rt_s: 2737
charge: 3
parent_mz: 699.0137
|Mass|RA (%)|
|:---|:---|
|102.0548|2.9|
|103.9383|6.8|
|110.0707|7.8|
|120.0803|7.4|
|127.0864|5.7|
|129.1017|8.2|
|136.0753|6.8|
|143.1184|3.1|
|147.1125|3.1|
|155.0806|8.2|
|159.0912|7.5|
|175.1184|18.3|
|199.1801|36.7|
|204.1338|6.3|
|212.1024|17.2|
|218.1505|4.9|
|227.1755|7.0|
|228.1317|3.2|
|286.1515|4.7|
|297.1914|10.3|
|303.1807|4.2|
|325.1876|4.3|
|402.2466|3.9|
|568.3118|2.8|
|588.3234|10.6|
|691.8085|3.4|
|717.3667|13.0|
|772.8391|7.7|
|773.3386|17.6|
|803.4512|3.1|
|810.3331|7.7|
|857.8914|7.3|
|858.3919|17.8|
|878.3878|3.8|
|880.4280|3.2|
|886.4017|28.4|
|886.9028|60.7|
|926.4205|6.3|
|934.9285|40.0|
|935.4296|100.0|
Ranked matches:
1. IIPGGIYNADLNDEWVQR and a sodium ion in place of a proton (+21.982 Da), position not fixed by the fragments | highly likely, 90%
Organism: Homo sapiens
Measured neutral mass: 2094.019 Da
Peak identities: 175.1184 (y1+), 303.1807 (y2+), 402.2466 (y3+), 588.3234 (y4+), 717.3667 (y5+), 772.8391 (y12++), 857.8914 (y14++), 886.4017 (y15++), 934.9285 (y16++), 227.1755 (b2+), 286.1515 (y2-NH3+), 926.4205 (y16-NH3++), 199.1801 (a2+), 212.1024 (int PGG), 228.1317 (int GGI), 325.1876 (int IPGG), 102.0548 (immonium E), 136.0753 (immonium Y), 159.0912 (immonium W)

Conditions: Taxonomy: Homo sapiens. The enzyme used for digestion was trypsin. Precursors were fragmented using HCD; instrument: LTQ Orbitrap Velos.